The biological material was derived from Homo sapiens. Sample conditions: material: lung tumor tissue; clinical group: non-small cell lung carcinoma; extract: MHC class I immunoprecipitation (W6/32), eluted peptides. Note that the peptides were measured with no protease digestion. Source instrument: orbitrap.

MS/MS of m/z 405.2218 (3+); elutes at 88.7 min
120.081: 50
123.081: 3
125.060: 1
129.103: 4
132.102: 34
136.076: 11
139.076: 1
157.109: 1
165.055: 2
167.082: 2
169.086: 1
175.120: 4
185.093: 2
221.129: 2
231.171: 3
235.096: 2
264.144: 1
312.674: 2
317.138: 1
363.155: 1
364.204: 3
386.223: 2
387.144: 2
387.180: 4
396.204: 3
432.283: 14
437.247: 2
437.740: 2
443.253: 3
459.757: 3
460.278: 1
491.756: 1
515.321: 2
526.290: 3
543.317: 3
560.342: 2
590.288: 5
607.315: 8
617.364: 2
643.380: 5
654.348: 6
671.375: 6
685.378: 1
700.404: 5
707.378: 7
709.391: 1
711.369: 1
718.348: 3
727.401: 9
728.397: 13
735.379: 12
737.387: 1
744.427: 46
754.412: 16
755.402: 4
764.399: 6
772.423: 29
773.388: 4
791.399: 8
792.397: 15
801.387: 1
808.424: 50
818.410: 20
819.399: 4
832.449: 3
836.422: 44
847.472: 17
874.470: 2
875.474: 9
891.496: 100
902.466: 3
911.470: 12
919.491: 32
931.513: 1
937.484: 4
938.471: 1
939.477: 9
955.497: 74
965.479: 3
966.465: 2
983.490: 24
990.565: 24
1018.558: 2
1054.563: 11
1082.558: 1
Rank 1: RRFM[+15.9949]QTFVL 99%
Formula: C55H88N16O13S; Calculated monoisotopic mass: 1212.6437 Da; Precursor mass error: -0.1 ppm; Share of listed intensity explained: 53%; Bond coverage: 7 of 8; Order taken from the database: none
Assignments:
- a7, 955.497
- immonium F, 120.081
- a6, 808.424
- b6, 836.422
- y1, 132.102
- b7-CH4SO, 919.491
- b6-CH4SO, 772.423
- b7, 983.490
- b6-H2O, 818.410
- a3, 432.283
- b5, 735.379
- a8, 1054.563
- b4, 607.315
- a5, 707.378
- b5-CH4SO, 671.375
- b4-NH3, 590.288
- b6-NH3, 819.399
- b4-CH4SO, 543.317
- b7-H2O, 965.479
- y2, 231.171
- b5-NH3, 718.348
- b3-NH3, 443.253
- b8-CH4SO, 1018.558
- b7-NH3, 966.465
- b2(2+), 157.109
- b3, 460.278
- b8, 1082.558